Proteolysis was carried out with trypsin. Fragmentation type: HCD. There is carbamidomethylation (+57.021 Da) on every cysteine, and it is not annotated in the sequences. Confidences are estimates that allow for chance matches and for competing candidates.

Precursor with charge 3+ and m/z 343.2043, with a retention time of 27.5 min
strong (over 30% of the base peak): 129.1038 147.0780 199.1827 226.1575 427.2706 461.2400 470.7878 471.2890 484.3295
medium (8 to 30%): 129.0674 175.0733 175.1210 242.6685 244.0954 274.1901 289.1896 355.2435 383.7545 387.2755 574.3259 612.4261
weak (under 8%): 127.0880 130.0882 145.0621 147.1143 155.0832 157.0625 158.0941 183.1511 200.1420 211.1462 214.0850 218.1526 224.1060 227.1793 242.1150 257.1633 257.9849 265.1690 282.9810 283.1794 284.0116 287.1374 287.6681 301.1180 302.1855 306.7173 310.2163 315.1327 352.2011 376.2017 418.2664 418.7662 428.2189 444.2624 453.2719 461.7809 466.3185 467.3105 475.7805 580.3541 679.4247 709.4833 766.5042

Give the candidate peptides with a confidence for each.
SSSGPKPLVR
P(correct): 0.99
Close rivals: none found

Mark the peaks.
484.33 y4
427.27 y8^2
471.29 y9^2 isotope
470.79 y9^2
147.08 a2
226.16 internal PK
383.75 y7^2
175.12 y1
175.07 b2
355.24 y6^2
612.43 y5
244.10 b3-18
387.28 y3
274.19 y2
242.67 y4^2
155.08 internal GP
461.78 y9-18^2
709.48 y6
283.18 internal GPK
127.09 internal GP-28
157.06 b2-18
211.15 internal PL
418.27 y8-18^2
766.50 y7
257.16 y2-17
183.15 internal PL-28
158.09 y1-17
306.72 y5^2
145.06 internal SG
224.11 internal SGP-18
466.32 y4-18
310.22 internal PLV
242.12 internal SGP
301.12 b4-18

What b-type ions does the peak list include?
b2.

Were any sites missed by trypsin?
None.

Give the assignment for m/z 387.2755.
Identity of m/z 387.2755: y3 - the last 3 residues (LVR), charge 1+.

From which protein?
Autoimmune regulator (AIRE, O43918), residues 248 to 257.